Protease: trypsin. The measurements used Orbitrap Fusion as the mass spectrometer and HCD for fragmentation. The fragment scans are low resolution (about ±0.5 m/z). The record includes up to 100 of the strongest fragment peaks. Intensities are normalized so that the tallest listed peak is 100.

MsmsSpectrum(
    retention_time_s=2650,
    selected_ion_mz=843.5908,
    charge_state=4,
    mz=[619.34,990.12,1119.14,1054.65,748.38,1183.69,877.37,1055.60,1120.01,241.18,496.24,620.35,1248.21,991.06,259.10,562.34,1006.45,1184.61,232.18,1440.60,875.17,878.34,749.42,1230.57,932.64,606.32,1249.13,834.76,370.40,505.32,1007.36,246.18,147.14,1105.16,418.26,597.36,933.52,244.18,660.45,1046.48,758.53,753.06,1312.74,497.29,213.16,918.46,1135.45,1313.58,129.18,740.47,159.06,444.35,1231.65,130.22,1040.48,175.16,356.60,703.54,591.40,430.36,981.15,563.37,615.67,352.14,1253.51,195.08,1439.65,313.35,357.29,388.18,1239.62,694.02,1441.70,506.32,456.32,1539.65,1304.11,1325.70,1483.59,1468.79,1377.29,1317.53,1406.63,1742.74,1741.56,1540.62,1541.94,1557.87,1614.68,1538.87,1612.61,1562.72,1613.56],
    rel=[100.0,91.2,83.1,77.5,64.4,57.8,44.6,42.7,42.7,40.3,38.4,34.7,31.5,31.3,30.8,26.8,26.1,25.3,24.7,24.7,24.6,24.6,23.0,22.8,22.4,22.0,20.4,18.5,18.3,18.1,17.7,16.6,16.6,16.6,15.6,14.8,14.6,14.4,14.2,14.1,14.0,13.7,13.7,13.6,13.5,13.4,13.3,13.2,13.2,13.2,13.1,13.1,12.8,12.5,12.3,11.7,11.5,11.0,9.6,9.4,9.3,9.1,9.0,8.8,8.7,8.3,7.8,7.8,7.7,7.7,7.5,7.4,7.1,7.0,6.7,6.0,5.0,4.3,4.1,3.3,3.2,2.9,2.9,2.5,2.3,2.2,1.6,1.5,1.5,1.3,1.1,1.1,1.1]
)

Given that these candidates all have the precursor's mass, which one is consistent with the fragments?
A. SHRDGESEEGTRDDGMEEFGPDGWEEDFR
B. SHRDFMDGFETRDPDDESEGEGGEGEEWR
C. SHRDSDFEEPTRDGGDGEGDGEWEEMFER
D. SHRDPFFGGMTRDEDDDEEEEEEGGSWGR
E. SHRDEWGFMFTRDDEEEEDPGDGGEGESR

The answer is D.

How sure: confident, 99%
Fragment ions: {"immonium W": 159.06, "y1": 175.16, "y2": 232.18, "y3": 418.26, "b7 2+": 444.35, "b4": 496.24, "b4 13C": 497.29, "y4": 505.32, "y4 13C": 506.32, "y5": 562.34, "y5 13C": 563.37, "y6": 619.34, "y6 13C": 620.35, "b17 3+": 660.45, "b18 3+": 703.54, "b6": 740.47, "y7": 748.38, "y7 13C": 749.42, "b13 2+": 753.06, "b15 2+": 875.17, "y8": 877.37, "y8 13C": 878.34, "b23 3+": 918.46, "b16 2+": 932.64, "b17-H2O 2+": 981.15, "b17 2+": 990.12, "y9": 1006.45, "y9 13C": 1007.36, "b18 2+": 1054.65, "b19 2+": 1119.14, "y10": 1135.45, "b20 2+": 1183.69, "b21 2+": 1248.21, "b22 2+": 1312.74, "b23 2+": 1377.29, "b26-H2O 2+": 1468.79}